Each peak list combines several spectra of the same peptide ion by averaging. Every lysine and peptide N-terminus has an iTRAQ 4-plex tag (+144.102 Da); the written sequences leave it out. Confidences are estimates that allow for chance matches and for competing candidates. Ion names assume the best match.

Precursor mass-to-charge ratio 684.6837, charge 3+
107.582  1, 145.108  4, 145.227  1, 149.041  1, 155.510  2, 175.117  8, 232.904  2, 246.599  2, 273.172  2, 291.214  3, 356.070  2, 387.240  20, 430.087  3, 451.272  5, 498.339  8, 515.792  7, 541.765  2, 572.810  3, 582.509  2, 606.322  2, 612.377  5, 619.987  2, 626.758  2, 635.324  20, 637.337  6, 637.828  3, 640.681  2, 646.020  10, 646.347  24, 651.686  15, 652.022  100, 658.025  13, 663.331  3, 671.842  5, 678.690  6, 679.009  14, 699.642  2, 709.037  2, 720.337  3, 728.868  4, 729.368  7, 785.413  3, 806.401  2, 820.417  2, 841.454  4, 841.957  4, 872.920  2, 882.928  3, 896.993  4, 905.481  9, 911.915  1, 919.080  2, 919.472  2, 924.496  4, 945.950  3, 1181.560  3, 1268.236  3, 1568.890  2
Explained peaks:
145.108 → tag ion
175.117 → y1
273.172 → b1
387.240 → b4^2
451.272 → b5^2
498.339 → y4
515.792 → b6^2
572.810 → b7^2
612.377 → y5
637.337 → b8^2
637.828 → b8^2 13C
652.022 → parent-98^3
671.842 → b9-98^2
678.690 → parent-18^3
679.009 → parent-17^3
728.868 → b10-98^2
729.368 → b10-98^2 13C
841.454 → y13-98^2
841.957 → y13-98^2 13C
882.928 → b12^2
924.496 → y8-98
1181.560 → y10-98
Peptide matches:
* QLKDQENES[+79.9663]NPLLR: 99%
Intensity explained: 60%
Bond coverage: 10 of 13
Order taken from the database: L2-D4, P11-L12

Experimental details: Taxonomy: Plasmodium falciparum. Method used for fragmentation: HCD.